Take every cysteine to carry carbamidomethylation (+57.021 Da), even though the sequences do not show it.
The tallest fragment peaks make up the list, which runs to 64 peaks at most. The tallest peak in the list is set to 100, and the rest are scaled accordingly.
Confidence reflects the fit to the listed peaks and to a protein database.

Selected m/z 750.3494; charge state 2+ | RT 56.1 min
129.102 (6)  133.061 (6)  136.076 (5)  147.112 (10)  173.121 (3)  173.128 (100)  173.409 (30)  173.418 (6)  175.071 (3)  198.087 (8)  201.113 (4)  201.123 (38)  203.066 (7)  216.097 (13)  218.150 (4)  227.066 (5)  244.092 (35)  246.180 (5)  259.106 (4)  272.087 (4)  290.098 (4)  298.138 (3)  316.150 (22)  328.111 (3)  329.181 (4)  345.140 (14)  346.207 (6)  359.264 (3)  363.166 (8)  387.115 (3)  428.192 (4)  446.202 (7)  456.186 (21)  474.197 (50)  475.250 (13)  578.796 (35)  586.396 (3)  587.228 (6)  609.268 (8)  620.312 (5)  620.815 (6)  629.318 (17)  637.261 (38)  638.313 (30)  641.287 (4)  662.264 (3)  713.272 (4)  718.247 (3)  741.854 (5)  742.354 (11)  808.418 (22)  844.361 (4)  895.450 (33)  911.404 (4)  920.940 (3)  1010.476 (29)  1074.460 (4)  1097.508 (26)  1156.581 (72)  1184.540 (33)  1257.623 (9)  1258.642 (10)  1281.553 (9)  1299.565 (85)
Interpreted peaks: {"y1 +K": 147.11, "y2 +A": 218.15, "y3 +Q": 346.21, "y4 +E": 475.25, "y5 +Y": 638.31, "y7 +GI": 808.42, "y8 +S": 895.45, "y9 +D": 1010.48, "y10 +S": 1097.51, "y11 +S": 1184.54, "y12 +D": 1299.57, "b2 +SI": 201.12, "b3 +D": 316.15, "y1-H2O": 129.10, "y3-NH3": 329.18, "y12-H2O": 1281.55, "y12-H2O²⁺": 641.29, "b3-H2O": 298.14, "b6-H2O": 587.23, "b9-H2O": 844.36, "a2": 173.13, "int(SS)": 175.07, "int(DS)": 203.07, "int(DSS-H2O)": 272.09, "int(DSS)": 290.10, "imm Y": 136.08}
Potential peptides: {"SIDSSDSGIYEQAK": "very high"}
Bond coverage: 11 of 13 | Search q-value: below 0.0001 | From protein: T-box brain protein 1 (TBR1, Q16650) | Taxon: Homo sapiens | Order not shown by the fragments: S1-I2, G8-I9
Likely co-fragmented peptide: DQTPDENDQVIVK, 2+, precursor 750.86. Ions: b2 244.09, y2 246.18, b3 345.14, y3 359.26, y10 1156.58, y11 1257.62

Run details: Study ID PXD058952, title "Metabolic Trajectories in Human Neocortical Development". Sample species: Homo sapiens. Protease: trypsin. Acquisition details: instrument Orbitrap Fusion, fragmentation HCD.